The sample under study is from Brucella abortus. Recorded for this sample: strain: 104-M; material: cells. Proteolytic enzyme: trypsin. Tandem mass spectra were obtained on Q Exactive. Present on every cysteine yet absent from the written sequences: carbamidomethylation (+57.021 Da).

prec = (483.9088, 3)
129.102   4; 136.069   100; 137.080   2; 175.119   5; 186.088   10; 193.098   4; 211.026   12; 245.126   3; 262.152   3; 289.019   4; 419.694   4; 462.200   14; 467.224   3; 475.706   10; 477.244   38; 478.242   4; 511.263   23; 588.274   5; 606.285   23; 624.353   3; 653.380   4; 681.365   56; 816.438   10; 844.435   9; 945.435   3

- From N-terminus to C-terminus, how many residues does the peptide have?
  Peptide length = 14 residues.

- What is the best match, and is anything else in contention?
  RPAADLGYEGGTSR
Match confidence: 99%

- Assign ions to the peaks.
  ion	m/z
b7	681.365
y5	477.244
y6	606.285
b5	511.263
a8	816.438
b8	844.435
y6-H2O	588.274
y1	175.119
b9-H2O²⁺	478.242
y2	262.152
b6	624.353
y2-NH3	245.126

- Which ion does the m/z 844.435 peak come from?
  The signal at m/z 844.435 corresponds to b8, namely the first 8 residues (RPAADLGY), charge 1+.

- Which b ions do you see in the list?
  b5, b6, b7 and b8.

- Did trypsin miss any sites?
  Count: 0.